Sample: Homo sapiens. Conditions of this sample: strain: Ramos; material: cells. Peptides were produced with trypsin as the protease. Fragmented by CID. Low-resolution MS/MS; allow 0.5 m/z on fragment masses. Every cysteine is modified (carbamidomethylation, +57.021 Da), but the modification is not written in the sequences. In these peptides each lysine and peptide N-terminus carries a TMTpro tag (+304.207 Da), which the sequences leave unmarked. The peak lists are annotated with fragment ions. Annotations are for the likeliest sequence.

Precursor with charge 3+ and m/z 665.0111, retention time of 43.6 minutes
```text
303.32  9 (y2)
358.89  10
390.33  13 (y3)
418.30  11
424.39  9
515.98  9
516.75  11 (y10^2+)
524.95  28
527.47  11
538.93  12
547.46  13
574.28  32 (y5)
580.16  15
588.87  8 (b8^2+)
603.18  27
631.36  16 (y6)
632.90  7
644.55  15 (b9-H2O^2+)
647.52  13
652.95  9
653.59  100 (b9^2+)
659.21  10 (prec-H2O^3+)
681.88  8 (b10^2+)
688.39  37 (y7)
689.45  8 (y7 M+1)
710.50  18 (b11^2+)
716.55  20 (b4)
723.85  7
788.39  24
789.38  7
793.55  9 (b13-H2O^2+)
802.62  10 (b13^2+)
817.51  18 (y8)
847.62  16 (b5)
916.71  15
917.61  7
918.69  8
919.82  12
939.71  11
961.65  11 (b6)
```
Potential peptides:
#1 ALNIMNSQEGGPSSQR (secure)
Mods: only the fixed ones; Precursor error: +4.8 ppm; Matched intensity: 58%; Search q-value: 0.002; Species: Homo sapiens; Neutral mass: 1992.011 Da